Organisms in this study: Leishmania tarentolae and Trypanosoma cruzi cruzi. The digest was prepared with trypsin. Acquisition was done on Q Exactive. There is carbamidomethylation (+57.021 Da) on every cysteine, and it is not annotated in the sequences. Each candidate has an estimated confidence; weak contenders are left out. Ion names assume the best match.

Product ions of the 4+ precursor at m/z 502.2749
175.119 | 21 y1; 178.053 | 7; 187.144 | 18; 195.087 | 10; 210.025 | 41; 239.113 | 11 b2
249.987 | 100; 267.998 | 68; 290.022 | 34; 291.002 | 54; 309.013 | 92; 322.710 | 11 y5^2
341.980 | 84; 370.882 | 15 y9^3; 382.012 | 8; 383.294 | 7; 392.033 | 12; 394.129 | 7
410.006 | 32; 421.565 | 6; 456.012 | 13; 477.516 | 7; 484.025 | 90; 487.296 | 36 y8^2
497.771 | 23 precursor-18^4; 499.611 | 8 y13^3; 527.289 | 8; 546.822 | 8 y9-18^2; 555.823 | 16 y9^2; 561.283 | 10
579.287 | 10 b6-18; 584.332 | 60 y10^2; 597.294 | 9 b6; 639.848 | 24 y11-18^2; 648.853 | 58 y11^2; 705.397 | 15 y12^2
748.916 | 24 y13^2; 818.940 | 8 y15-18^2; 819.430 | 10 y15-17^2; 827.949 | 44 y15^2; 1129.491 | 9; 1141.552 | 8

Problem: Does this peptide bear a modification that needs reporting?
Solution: No modifications to list.

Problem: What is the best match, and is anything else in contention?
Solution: HTLGTSLEGHSLETVIRR, probability 0.99

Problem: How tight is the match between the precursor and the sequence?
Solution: The mass error is 0.0 ppm, as the calculated m/z is 502.2749.

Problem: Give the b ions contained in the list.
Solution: b2 and b6.

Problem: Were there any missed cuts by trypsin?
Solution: Yes, 1; the enzyme did not cut after R17.

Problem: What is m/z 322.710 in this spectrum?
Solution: m/z 322.710 is assigned as y5^2, that is, the last 5 residues (TVIRR), charge 2+.